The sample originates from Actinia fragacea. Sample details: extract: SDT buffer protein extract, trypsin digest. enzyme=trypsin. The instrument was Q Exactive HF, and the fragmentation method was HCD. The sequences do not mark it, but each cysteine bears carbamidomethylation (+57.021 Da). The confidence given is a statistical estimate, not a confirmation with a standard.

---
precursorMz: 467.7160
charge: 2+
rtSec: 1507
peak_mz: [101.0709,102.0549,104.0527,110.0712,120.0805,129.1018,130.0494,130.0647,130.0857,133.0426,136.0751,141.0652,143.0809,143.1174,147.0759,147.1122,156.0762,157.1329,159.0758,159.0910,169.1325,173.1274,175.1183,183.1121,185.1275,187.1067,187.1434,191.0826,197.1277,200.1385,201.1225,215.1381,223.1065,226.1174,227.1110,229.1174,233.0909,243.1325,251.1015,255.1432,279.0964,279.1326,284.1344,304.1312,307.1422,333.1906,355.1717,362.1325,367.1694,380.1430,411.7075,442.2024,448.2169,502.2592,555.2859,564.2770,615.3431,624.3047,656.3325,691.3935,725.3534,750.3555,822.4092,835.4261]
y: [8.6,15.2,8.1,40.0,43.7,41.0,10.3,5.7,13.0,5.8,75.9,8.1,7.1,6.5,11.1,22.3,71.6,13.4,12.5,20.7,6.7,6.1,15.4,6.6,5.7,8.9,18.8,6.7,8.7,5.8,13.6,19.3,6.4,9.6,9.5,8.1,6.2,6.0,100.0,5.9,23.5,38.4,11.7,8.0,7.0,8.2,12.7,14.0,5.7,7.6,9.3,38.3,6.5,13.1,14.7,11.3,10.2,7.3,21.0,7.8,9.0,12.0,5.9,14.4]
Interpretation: DYTLSAGAH
Reliability: 99%
PTMs: none; Chemical formula: C40H59N11O15; Theoretical neutral mass: 933.4192 Da; Error: -1.9 ppm; Bond coverage: 7 of 8; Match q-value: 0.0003; Observed mass: 933.417 Da; Peptide ends: one end was not made by the enzyme
Peak annotations:
- 110.0712: H immonium
- 136.0751: Y immonium
- 141.0652: int SA-H2O
- 156.0762: y1
- 159.0758: int SA
- 173.1274: int LS-CO
- 183.1121: int LS-H2O
- 187.1434: int TL-CO
- 197.1277: int TL-H2O
- 201.1225: int LS
- 215.1381: int TL
- 227.1110: y2
- 251.1015: a2
- 279.0964: b2
- 284.1344: y3
- 355.1717: y4
- 362.1325: b3-H2O
- 380.1430: b3
- 442.2024: y5
- 555.2859: y6
- 656.3325: y7